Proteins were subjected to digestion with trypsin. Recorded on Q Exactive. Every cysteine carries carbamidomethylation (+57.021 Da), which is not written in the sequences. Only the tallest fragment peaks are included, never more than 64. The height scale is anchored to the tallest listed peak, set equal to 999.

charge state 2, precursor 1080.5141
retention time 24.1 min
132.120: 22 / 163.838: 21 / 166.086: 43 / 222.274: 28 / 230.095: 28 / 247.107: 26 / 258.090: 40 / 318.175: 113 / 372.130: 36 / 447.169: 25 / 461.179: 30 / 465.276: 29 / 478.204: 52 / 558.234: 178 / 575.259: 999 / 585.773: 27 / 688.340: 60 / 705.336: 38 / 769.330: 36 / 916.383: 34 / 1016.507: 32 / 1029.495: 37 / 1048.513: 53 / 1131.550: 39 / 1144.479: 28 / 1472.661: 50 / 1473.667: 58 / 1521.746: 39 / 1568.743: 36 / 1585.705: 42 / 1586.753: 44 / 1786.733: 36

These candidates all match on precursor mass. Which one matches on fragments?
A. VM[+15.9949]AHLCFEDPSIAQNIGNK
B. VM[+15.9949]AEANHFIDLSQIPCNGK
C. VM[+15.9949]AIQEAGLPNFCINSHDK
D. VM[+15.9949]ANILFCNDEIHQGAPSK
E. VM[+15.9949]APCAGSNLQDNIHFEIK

The answer is B, VM[+15.9949]AEANHFIDLSQIPCNGK.

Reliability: 99%
Explained peaks: 230.095 (internal PC-CO), 247.107 (b2), 258.090 (internal PC), 318.175 (y3), 372.130 (internal PCN), 461.179 (y4-NH3), 478.204 (y4), 558.234 (y5-NH3), 575.259 (y5), 688.340 (y6), 769.330 (b7), 916.383 (b8), 1016.507 (y9), 1029.495 (b9), 1048.513 (precursor-CH4SO 2+), 1131.550 (y10), 1144.479 (b10), 1472.661 (b13), 1473.667 (b13 isotope), 1568.743 (b14-NH3)